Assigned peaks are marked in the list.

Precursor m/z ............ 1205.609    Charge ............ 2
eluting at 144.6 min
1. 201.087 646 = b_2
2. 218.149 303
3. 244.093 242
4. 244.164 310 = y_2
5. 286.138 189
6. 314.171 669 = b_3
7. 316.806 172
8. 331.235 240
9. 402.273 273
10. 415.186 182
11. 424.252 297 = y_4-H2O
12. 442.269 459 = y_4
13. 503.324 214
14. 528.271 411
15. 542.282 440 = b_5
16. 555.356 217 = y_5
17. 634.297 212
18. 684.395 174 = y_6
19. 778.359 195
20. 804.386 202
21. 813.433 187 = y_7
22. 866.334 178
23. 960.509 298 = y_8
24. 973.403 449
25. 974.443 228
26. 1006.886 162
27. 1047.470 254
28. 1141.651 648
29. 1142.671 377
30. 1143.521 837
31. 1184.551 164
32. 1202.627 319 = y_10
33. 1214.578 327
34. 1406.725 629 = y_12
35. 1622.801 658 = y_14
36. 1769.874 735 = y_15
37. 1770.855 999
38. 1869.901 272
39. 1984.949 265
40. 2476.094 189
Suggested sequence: AELLDVFSEGFELFEELPTPK (0.99)
Mods: none
Calculated monoisotopic mass: 2409.1992 Da
Intensity explained: 42%
Backbone bonds with an ion: 13 of 20
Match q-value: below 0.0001
Precursor neutral mass: 2409.203 Da
Order taken from the database: A1-E2, L4-D5, S8-E9, G10-F11, E12-L13, P18-T19, P20-K21

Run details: Sampled organism(s): Cricetulus griseus. Recorded for this sample: strain: CHO-K1 (monoclonal antibody producing); material: cells; medium: SFM-II; treatment: 37 °C (no shift). Digested with trypsin. For these measurements the instrument was Orbitrap Eclipse and fragmentation was done by HCD.